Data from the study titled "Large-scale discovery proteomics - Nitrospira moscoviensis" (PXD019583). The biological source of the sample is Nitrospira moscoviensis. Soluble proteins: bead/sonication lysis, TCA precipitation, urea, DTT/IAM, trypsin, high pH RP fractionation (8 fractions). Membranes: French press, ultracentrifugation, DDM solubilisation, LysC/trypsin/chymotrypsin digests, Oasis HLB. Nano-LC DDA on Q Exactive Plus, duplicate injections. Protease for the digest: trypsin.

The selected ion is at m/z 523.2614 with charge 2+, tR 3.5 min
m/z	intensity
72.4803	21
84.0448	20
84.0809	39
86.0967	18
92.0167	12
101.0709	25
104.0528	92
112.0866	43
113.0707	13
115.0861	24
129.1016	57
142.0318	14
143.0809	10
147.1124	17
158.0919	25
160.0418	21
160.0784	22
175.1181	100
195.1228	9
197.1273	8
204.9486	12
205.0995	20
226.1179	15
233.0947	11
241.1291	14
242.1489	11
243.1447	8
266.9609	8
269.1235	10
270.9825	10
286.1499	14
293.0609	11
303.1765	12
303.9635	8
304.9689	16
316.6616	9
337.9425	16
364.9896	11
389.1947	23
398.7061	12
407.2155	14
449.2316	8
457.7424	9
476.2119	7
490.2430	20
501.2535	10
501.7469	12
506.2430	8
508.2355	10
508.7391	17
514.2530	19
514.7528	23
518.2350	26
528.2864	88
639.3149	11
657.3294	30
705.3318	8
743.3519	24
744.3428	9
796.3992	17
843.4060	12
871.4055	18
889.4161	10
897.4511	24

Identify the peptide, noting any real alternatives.
MTREPQQR (near certain, 99%)

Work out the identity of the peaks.
84.0448,Imm-E-H2O
101.0709,Imm-Q
104.0528,Imm-M
112.0866,Imm-R-NH3
158.0919,y1-NH3+
175.1181,y1+
205.0995,a2+
226.1179,PQ internal
233.0947,b2+
286.1499,y2-NH3+
303.1765,y2+
389.1947,b3+
398.7061,y6-NH3++
407.2155,y6++
449.2316,y7-NH3++
457.7424,y7++
490.2430,a4+
514.2530,parent-H2O++
514.7528,parent-NH3++
518.2350,b4+
528.2864,y4+
639.3149,y5-H2O+
657.3294,y5+
743.3519,b6+
796.3992,y6-NH3+
843.4060,a7+
871.4055,b7+
897.4511,y7-NH3+

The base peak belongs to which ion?
The m/z 175.1181 peak is y1+, meaning the last residue (R), charge 1+.

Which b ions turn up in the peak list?
b2, b3, b4, b6 and b7.